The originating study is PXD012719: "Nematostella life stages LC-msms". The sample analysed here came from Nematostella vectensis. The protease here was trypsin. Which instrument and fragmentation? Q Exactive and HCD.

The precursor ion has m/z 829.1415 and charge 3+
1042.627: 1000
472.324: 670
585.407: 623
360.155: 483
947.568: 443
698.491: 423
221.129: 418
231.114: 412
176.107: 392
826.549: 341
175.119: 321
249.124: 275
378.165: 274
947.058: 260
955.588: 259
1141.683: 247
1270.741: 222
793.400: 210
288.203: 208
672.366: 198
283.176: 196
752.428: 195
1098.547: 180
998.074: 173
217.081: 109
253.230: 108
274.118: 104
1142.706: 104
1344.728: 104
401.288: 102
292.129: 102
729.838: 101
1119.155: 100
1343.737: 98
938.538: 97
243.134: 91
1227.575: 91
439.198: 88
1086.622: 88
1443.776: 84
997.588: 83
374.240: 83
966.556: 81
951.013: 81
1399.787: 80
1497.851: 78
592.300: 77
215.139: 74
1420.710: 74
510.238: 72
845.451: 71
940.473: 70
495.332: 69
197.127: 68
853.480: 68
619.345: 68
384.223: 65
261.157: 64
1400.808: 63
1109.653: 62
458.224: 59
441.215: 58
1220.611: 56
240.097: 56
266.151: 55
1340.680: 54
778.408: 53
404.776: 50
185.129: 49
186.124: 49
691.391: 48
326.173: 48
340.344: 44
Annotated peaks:
y1 175.119
y2 288.203
y3 401.288
y4 472.324
y5 585.407
y6 698.491
y7 826.549
y8 955.588
y9 1042.627
y10 1141.683
y11 1270.741
y13 1497.851
y16++ 947.568
y17++ 998.074
y19++ 1119.155
b2 249.124
b3 378.165
b5 592.300
b11 1344.728
b12 1443.776
b16++ 951.013
y12-NH3++ 691.391
y16-H2O++ 938.538
b2-H2O 231.114
b3-H2O 360.155
a2 221.129
internal IA 185.129
internal IT-H2O 197.127
internal IT 215.139
internal SE 217.081
internal EI 243.134
internal SEQL 458.224
Peptide call: FTEITPK(+58.01)IVQEVSEQLIALLR
Reliability: long shot, 35%
Alternative assignments: another sequence or form [likely, 65%]